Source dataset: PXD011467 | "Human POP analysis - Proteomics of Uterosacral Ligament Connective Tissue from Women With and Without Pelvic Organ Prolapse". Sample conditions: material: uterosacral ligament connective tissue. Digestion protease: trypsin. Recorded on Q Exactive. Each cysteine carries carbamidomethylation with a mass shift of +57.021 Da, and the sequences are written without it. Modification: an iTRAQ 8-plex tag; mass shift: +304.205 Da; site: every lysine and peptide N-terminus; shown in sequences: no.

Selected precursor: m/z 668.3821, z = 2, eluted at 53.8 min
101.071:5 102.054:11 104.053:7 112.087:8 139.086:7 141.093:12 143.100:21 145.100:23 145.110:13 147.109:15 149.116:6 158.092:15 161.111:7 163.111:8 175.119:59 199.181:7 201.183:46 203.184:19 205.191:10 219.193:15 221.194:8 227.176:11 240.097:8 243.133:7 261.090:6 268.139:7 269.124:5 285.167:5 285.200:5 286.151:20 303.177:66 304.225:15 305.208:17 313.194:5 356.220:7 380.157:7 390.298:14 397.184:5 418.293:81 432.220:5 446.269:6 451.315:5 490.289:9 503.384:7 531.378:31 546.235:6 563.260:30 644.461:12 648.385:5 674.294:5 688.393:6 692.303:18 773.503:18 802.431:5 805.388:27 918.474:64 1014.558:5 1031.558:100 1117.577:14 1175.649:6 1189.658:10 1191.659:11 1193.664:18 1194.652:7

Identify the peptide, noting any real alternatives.
LLIEMEQR, probability 99%

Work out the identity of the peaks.
  175.12 y1
  303.18 y2
  432.22 y3
  563.26 y4
  692.30 y5
  805.39 y6
  918.47 y7
  418.29 b1
  531.38 b2
  644.46 b3
  773.50 b4
  158.09 y1-17
  285.17 y2-18
  286.15 y2-17
  546.24 y4-17
  674.29 y5-18
  390.30 a1
  503.38 a2
  199.18 internal LI-28
  227.18 internal LI
  243.13 internal IE
  261.09 internal EM
  356.22 internal LIE
  101.07 Imm-Q
  102.05 Imm-E
  104.05 Imm-M
  112.09 Imm-R-17